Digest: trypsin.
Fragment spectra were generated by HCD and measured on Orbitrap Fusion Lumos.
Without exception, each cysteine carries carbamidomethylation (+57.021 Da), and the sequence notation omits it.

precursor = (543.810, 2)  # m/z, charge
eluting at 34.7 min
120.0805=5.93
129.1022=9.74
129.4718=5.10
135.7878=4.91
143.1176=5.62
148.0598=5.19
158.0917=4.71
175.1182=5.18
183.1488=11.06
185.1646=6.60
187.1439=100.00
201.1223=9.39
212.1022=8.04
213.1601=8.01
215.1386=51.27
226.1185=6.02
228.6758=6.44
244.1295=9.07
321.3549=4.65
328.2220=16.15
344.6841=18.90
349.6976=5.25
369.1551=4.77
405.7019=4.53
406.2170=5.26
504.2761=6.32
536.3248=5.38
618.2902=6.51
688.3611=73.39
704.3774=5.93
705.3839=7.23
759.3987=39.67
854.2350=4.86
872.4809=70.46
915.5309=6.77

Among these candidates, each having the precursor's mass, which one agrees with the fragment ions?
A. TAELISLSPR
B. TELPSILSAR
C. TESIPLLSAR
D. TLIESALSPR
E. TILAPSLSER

E, peptide TILAPSLSER. Series b and y, matched ions: 1 for A, 1 for B, 1 for C, 5 for D and 8 for E.

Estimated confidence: secure
Fragment assignments: 158.09 [y1-17] | 175.12 [y1] | 187.14 [a2] | 201.12 [SL internal] | 215.14 [b2] | 328.22 [b3] | 344.68 [y6(2+)] | 504.28 [y4] | 688.36 [y6] | 759.40 [y7] | 872.48 [y8]